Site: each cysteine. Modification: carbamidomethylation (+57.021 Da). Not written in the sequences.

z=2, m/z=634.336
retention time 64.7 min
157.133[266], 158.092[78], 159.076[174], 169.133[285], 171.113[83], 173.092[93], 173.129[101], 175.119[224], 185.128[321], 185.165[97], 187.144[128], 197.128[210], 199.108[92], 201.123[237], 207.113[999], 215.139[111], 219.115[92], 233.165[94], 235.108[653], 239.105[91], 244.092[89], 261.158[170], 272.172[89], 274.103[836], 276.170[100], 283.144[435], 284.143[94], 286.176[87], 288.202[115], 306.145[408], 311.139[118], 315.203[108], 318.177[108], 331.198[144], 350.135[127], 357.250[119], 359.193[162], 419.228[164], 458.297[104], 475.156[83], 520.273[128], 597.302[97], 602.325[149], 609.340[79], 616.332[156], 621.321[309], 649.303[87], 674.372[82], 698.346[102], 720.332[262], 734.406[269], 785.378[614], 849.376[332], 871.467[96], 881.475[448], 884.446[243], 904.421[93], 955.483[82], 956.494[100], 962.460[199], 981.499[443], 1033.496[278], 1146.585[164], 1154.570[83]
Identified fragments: 159.076 [b2]; 261.158 [y2]; 274.103 [b3]; 318.177 [y3]; 359.193 [y7-NH3++]; 419.228 [y4]; 520.273 [y5]; 621.321 [y6]; 734.406 [y7]; 881.475 [y8]
Sequence: SADIFITTTGNK
Reliability: 0.99
Formula: C55H90N14O20 | Monoisotopic mass: 1266.6456 Da | Bond coverage: 9 of 11 | Neutral mass: 1266.657 Da | Peptide ends: one end was not made by the enzyme

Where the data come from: Protease: trypsin. Spectra were acquired on Q Exactive.